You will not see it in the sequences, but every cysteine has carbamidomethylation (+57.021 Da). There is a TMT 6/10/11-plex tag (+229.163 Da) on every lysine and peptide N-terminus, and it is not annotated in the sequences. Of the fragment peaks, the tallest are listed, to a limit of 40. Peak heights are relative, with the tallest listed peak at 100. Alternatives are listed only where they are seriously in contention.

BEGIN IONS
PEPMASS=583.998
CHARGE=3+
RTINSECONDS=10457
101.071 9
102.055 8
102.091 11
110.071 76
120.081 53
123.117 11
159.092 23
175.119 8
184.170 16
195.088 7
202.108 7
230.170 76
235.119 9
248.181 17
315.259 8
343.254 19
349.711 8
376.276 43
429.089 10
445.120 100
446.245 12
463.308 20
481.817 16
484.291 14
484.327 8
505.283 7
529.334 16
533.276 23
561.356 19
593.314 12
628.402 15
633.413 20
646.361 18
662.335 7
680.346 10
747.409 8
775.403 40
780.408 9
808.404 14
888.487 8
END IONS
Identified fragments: y1 +K 376.28, b3 +SSE 533.28, b4 +L 646.36, b5 +E 775.40, b6 +L 888.49, a3 505.28, a5 747.41, immonium E 102.06, immonium W 159.09, tag ion 230.17
Sequences that fit:
1. SSELELVNSWK	0.95
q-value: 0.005
Neutral mass: 1748.972 Da
Peptide ends: one end was not made by the enzyme

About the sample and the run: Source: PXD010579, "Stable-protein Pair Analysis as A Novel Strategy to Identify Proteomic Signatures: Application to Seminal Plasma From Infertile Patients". The sample material stems from Homo sapiens. Conditions of this sample: material: seminal plasma. Proteolysis: trypsin. MS2 spectra: HCD, acquired on LTQ Orbitrap Velos.